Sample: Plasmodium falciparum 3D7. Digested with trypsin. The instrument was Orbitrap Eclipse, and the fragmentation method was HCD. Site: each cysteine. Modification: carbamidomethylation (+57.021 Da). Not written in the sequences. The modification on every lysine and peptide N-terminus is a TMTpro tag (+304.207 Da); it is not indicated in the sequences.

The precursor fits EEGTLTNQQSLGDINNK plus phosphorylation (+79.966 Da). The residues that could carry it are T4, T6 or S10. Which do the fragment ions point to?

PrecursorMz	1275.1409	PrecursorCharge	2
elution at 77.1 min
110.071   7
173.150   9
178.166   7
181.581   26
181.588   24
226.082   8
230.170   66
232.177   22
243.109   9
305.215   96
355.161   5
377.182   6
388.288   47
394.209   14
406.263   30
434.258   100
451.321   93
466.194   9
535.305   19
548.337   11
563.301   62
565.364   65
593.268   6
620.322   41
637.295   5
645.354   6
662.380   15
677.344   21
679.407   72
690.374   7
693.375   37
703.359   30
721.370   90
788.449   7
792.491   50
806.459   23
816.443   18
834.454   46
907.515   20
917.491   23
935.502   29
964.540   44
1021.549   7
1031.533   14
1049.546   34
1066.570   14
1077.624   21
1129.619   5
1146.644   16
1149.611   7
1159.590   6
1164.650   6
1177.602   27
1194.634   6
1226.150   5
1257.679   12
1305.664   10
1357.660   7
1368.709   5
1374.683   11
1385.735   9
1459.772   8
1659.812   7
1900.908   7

Judged by b6 at 935.502, b7 at 1049.546 and b8 at 1177.602, the fit is to S10 and not to T6. With the modification on S10 there is a fit to b4 at 721.370, b5 at 834.454 and b7 at 1049.546; with it on T4 there is not. The site turns out to be S10: EEGTLTNQQS(ph)LGDINNK.

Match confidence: confident, 99%
Peak annotations: 243.109 = internal-NQ | 305.215 = intact tag | 406.263 = a1 | 434.258 = b1 | 451.321 = y1 | 535.305 = a2 | 548.337 = y2-17 | 563.301 = b2 | 565.364 = y2 | 620.322 = b3 | 662.380 = y3-17 | 679.407 = y3 | 693.375 = a4 | 703.359 = b4-18 | 721.370 = b4 | 792.491 = y4 | 806.459 = a5 | 816.443 = b5-18 | 834.454 = b5 | 907.515 = y5 | 917.491 = b6-18 | 935.502 = b6 | 964.540 = y6 | 1021.549 = a7 | 1031.533 = b7-18 | 1049.546 = b7 | 1077.624 = y7 | 1146.644 = y8-98 | 1149.611 = a8 | 1159.590 = b8-18 | 1177.602 = b8 | 1226.150 = prec-98^2 | 1305.664 = b9 | 1374.683 = b10-98 | 1659.812 = b13-98